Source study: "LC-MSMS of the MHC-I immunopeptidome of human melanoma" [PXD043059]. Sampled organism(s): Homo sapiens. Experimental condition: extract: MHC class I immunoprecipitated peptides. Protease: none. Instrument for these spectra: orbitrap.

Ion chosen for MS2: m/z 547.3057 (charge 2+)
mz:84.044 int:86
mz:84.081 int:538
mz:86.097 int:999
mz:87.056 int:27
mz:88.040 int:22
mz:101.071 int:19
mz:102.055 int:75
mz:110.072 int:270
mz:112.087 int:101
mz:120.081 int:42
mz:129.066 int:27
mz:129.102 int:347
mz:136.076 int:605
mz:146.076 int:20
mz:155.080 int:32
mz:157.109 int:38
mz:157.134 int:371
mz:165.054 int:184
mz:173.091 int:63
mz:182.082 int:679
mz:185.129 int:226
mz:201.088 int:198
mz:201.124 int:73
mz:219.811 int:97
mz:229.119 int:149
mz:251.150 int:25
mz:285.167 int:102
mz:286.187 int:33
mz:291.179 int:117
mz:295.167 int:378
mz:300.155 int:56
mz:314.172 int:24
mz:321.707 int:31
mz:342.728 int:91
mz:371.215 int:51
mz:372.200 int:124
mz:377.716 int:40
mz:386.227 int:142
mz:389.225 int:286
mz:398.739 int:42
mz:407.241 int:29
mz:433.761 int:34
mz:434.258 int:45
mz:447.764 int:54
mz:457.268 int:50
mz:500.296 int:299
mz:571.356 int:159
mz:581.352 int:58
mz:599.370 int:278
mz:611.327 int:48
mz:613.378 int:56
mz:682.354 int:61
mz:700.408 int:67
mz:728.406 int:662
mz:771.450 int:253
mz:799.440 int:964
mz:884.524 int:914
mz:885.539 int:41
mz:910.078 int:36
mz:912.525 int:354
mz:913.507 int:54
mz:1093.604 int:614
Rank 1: RQSKVEALY (high)
Mods: none; Formula: C48H80N14O15; Calculated mass: 1092.5928 Da; Precursor mass error: +3.7 ppm; Intensity explained: 72%
Interpreted peaks:
mz:84.044 int:86 <Imm-E-18>
mz:84.081 int:538 <Imm-K-17>
mz:86.097 int:999 <Imm-L/I>
mz:87.056 int:27 <?>
mz:88.040 int:22 <?>
mz:101.071 int:19 <Imm-Q>
mz:102.055 int:75 <Imm-E>
mz:110.072 int:270 <?>
mz:112.087 int:101 <Imm-R-17>
mz:120.081 int:42 <?>
mz:129.066 int:27 <?>
mz:129.102 int:347 <?>
mz:136.076 int:605 <Imm-Y>
mz:146.076 int:20 <?>
mz:155.080 int:32 <?>
mz:157.109 int:38 <?>
mz:157.134 int:371 <AL-28 internal>
mz:165.054 int:184 <?>
mz:173.091 int:63 <EA-28 internal>
mz:182.082 int:679 <y1>
mz:185.129 int:226 <AL internal>
mz:201.088 int:198 <EA internal>
mz:201.124 int:73 <VE-28 internal>
mz:219.811 int:97 <?>
mz:229.119 int:149 <VE internal>
mz:251.150 int:25 <?>
mz:285.167 int:102 <b2>
mz:286.187 int:33 <?>
mz:291.179 int:117 <b5-18^2>
mz:295.167 int:378 <y2>
mz:300.155 int:56 <VEA internal>
mz:314.172 int:24 <EAL internal>
mz:321.707 int:31 <?>
mz:342.728 int:91 <?>
mz:371.215 int:51 <?>
mz:372.200 int:124 <b3>
mz:377.716 int:40 <?>
mz:386.227 int:142 <?>
mz:389.225 int:286 <?>
mz:398.739 int:42 <?>
mz:407.241 int:29 <?>
mz:433.761 int:34 <?>
mz:434.258 int:45 <?>
mz:447.764 int:54 <b8-18^2>
mz:457.268 int:50 <?>
mz:500.296 int:299 <b4>
mz:571.356 int:159 <?>
mz:581.352 int:58 <b5-18>
mz:599.370 int:278 <b5>
mz:611.327 int:48 <?>
mz:613.378 int:56 <?>
mz:682.354 int:61 <?>
mz:700.408 int:67 <a6>
mz:728.406 int:662 <b6>
mz:771.450 int:253 <a7>
mz:799.440 int:964 <b7>
mz:884.524 int:914 <?>
mz:885.539 int:41 <?>
mz:910.078 int:36 <?>
mz:912.525 int:354 <b8>
mz:913.507 int:54 <?>
mz:1093.604 int:614 <precursor>